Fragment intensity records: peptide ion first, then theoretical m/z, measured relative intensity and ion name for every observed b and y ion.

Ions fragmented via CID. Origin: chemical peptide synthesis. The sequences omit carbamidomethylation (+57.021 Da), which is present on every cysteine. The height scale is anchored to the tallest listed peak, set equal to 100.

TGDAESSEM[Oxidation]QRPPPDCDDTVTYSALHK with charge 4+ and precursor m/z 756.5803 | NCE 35
m_z 274.10, abundance 10.0, assignment b3;
m_z 284.17, abundance 1.0, assignment y2;
m_z 345.14, abundance 4.0, assignment b4;
m_z 359.70, abundance 2.0, assignment y6^2;
m_z 397.26, abundance 2.0, assignment y3;
m_z 410.22, abundance 3.0, assignment y7^2;
m_z 459.76, abundance 2.0, assignment y8^2;
m_z 468.29, abundance 3.0, assignment y4;
m_z 474.18, abundance 7.0, assignment b5;
m_z 555.32, abundance 5.0, assignment y5;
m_z 561.22, abundance 3.0, assignment b6;
m_z 567.79, abundance 2.0, assignment y10^2;
m_z 604.75, abundance 9.0, assignment b11^2;
m_z 605.95, abundance 9.0, assignment y16^3;
m_z 625.31, abundance 2.0, assignment y11^2;
m_z 648.25, abundance 5.0, assignment b7;
m_z 653.27, abundance 3.0, assignment b12^2;
m_z 657.98, abundance 5.0, assignment y17^3;
m_z 700.67, abundance 8.0, assignment y18^3;
m_z 701.80, abundance 3.0, assignment b13^2;
m_z 705.32, abundance 7.0, assignment y12^2;
m_z 718.39, abundance 11.0, assignment y6;
m_z 777.29, abundance 2.0, assignment b8;
m_z 792.69, abundance 11.0, assignment y20^3;
m_z 811.36, abundance 2.0, assignment y14^2;
m_z 819.44, abundance 20.0, assignment y7;
m_z 821.70, abundance 30.0, assignment y21^3;
m_z 850.71, abundance 100.0, assignment y22^3;
m_z 859.89, abundance 5.0, assignment y15^2;
m_z 887.85, abundance 17.0, assignment b16^2;
m_z 893.73, abundance 50.0, assignment y23^3;
m_z 908.41, abundance 33.0, assignment y16^2;
m_z 917.41, abundance 47.0, assignment y24^3;
m_z 918.50, abundance 6.0, assignment y8;
m_z 945.37, abundance 3.0, assignment b17^2;
m_z 955.75, abundance 21.0, assignment y25^3;
m_z 959.74, abundance 4.0, assignment b26^3;
m_z 974.76, abundance 11.0, assignment y26^3;
m_z 986.47, abundance 3.0, assignment y17^2;
m_z 1002.88, abundance 2.0, assignment b18^2;
m_z 1019.55, abundance 4.0, assignment y9;
m_z 1050.49, abundance 5.0, assignment y18^2;
m_z 1052.38, abundance 2.0, assignment b10;
m_z 1053.40, abundance 6.0, assignment b19^2;
m_z 1102.94, abundance 2.0, assignment b20^2;
m_z 1134.58, abundance 1.0, assignment y10;
m_z 1153.46, abundance 2.0, assignment b21^2;
m_z 1208.48, abundance 6.0, assignment b11;
m_z 1249.61, abundance 2.0, assignment y11

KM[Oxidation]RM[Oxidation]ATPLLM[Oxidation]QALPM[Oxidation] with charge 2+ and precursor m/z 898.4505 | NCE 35
m_z 263.11, abundance 10.0, assignment y2;
m_z 376.19, abundance 3.0, assignment y3;
m_z 424.71, abundance 2.0, assignment b7^2;
m_z 481.25, abundance 1.0, assignment b8^2;
m_z 537.79, abundance 1.0, assignment b9^2;
m_z 575.29, abundance 2.0, assignment y5;
m_z 611.31, abundance 2.0, assignment b10^2;
m_z 650.31, abundance 3.0, assignment b5;
m_z 710.86, abundance 7.0, assignment b12^2;
m_z 722.32, abundance 4.0, assignment y6;
m_z 751.36, abundance 5.0, assignment b6;
m_z 760.89, abundance 1.0, assignment y13^2;
m_z 767.40, abundance 58.0, assignment b13^2;
m_z 815.93, abundance 14.0, assignment b14^2;
m_z 834.40, abundance 100.0, assignment y14^2;
m_z 835.41, abundance 13.0, assignment y7;
m_z 848.41, abundance 1.0, assignment b7;
m_z 961.50, abundance 4.0, assignment b8;
m_z 1045.54, abundance 10.0, assignment y9;
m_z 1074.58, abundance 4.0, assignment b9;
m_z 1146.59, abundance 1.0, assignment y10;
m_z 1221.62, abundance 3.0, assignment b10;
m_z 1349.67, abundance 1.0, assignment b11;
m_z 1420.71, abundance 4.0, assignment b12;
m_z 1533.80, abundance 24.0, assignment b13

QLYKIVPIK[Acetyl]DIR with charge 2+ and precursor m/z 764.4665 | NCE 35
m_z 242.15, abundance 5.0, assignment b2;
m_z 288.20, abundance 43.0, assignment y2;
m_z 373.23, abundance 1.0, assignment b6^2;
m_z 392.24, abundance 7.0, assignment y6^2;
m_z 403.23, abundance 5.0, assignment y3;
m_z 405.21, abundance 12.0, assignment b3;
m_z 478.30, abundance 2.0, assignment b8^2;
m_z 498.32, abundance 4.0, assignment y8^2;
m_z 533.31, abundance 9.0, assignment b4;
m_z 562.36, abundance 5.0, assignment y9^2;
m_z 563.36, abundance 2.0, assignment b9^2;
m_z 573.34, abundance 4.0, assignment y4;
m_z 620.87, abundance 2.0, assignment b10^2;
m_z 643.90, abundance 30.0, assignment y10^2;
m_z 646.39, abundance 14.0, assignment b5;
m_z 677.41, abundance 4.0, assignment b11^2;
m_z 686.42, abundance 5.0, assignment y5;
m_z 700.44, abundance 24.0, assignment y11^2;
m_z 745.46, abundance 28.0, assignment b6;
m_z 783.47, abundance 100.0, assignment y6;
m_z 842.51, abundance 13.0, assignment b7;
m_z 882.54, abundance 77.0, assignment y7;
m_z 955.60, abundance 3.0, assignment b8;
m_z 995.62, abundance 55.0, assignment y8;
m_z 1123.72, abundance 20.0, assignment y9;
m_z 1125.70, abundance 4.0, assignment b9;
m_z 1240.73, abundance 27.0, assignment b10;
m_z 1286.78, abundance 38.0, assignment y10;
m_z 1353.81, abundance 2.0, assignment b11;
m_z 1399.87, abundance 13.0, assignment y11

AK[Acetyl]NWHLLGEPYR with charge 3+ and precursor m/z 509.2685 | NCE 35
m_z 169.59, abundance 2.0, assignment y2^2;
m_z 175.12, abundance 1.0, assignment y1;
m_z 218.12, abundance 2.0, assignment y3^2;
m_z 242.15, abundance 14.0, assignment b2;
m_z 338.18, abundance 1.0, assignment y2;
m_z 340.17, abundance 6.0, assignment b5^2;
m_z 356.19, abundance 4.0, assignment b3;
m_z 396.71, abundance 14.0, assignment b6^2;
m_z 424.24, abundance 7.0, assignment y7^2;
m_z 435.24, abundance 21.0, assignment y3;
m_z 453.25, abundance 17.0, assignment b7^2;
m_z 481.76, abundance 6.0, assignment b8^2;
m_z 492.77, abundance 25.0, assignment y8^2;
m_z 542.27, abundance 3.0, assignment b4;
m_z 546.29, abundance 10.0, assignment b9^2;
m_z 564.28, abundance 5.0, assignment y4;
m_z 585.81, abundance 14.0, assignment y9^2;
m_z 621.30, abundance 38.0, assignment y5;
m_z 642.83, abundance 100.0, assignment y10^2;
m_z 676.34, abundance 1.0, assignment b11^2;
m_z 679.33, abundance 5.0, assignment b5;
m_z 727.88, abundance 5.0, assignment y11^2;
m_z 734.38, abundance 16.0, assignment y6;
m_z 792.42, abundance 4.0, assignment b6;
m_z 847.47, abundance 4.0, assignment y7;
m_z 905.50, abundance 2.0, assignment b7